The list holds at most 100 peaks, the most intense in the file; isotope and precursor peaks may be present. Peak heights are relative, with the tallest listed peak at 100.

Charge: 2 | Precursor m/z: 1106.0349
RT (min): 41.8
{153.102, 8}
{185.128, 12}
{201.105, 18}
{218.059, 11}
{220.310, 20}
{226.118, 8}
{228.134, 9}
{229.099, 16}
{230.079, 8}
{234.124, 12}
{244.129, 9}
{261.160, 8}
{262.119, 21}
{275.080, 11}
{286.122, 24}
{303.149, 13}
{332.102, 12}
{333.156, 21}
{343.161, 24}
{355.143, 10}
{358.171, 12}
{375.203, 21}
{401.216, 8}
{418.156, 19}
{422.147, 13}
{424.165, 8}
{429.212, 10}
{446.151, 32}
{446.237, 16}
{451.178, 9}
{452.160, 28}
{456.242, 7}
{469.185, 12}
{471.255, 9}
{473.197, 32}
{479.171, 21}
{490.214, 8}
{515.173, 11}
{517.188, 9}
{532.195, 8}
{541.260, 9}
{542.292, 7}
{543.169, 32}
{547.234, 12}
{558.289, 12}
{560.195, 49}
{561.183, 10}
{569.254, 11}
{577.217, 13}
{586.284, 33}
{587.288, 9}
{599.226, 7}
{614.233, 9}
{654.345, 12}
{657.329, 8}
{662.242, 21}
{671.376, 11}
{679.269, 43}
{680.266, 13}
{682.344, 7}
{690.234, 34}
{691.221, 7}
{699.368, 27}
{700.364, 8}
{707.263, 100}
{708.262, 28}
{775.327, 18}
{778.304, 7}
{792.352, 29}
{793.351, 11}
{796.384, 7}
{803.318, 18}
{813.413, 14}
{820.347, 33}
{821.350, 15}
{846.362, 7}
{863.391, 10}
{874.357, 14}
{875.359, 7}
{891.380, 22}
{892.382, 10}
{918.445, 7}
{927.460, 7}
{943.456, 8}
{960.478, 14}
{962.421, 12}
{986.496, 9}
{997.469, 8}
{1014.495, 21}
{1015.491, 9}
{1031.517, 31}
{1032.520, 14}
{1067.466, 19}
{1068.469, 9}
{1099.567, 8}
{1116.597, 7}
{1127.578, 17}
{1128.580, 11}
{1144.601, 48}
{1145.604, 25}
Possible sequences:
#1 DKNDILNFAIPMGC[+57.0215]NFIAAS: highly likely
PTMs: carbamidomethylation on C14
Error: +2.4 ppm
Explained intensity: 49%
Cleavages seen: 9 of 19
Protein: Pyruvate kinase (PF3D7_0626800, C6KTA4)
Position in protein: 209-228
Taxon: Plasmodium falciparum
Measured neutral mass: 2210.055 Da
Fragment annotation: 226.118 b2-H2O, 244.129 b2, 286.122 int PMG, 332.102 int GC[+57.0215]N, 333.156 int NFA, 343.161 int NDI, 358.171 b3, 375.203 int LNF, 422.147 int C[+57.0215]NF, 446.151 int PMGC[+57.0215], 446.237 int LNFA, 471.255 int KNDI, 473.197 b4, 479.171 int GC[+57.0215]NF, 558.289 a5, 560.195 int PMGC[+57.0215]N, 569.254 b5-NH3, 586.284 b5, 587.288 b5 iso1, 671.376 a6, 682.344 b6-NH3, 699.368 b6, 707.263 int PMGC[+57.0215]NF, 708.262 int PMGC[+57.0215]NF iso1, 796.384 b7-NH3, 813.413 b7, 943.456 b8-NH3, 960.478 b8, 1014.495 b9-NH3, 1015.491 b9-NH3 iso1, 1031.517 b9, 1032.520 b9 iso1, 1067.466 y10, 1068.469 y10 iso1, 1127.578 b10-NH3, 1128.580 b10-NH3 iso1, 1144.601 b10, 1145.604 b10 iso1

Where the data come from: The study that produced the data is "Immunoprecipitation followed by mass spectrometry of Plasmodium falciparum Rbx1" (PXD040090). Species of origin: Plasmodium falciparum 3D7. Interaction partners of the Plasmodium falciparum RING-box protein Rbx1 were identified by Myc-Trap immunoprecipitation from parasites episomally expressing myc-tagged PfRbx1. Wild type D10 parasites processed the same way served as the control, with three experiments each. The sample: genotype: episomal PfRbx1-myc expression; treatment: Myc-Trap immunoprecipitation; extract: anti-Myc immunoprecipitate eluate. Digested with trypsin. Spectra from Q Exactive HF, fragmentation method HCD.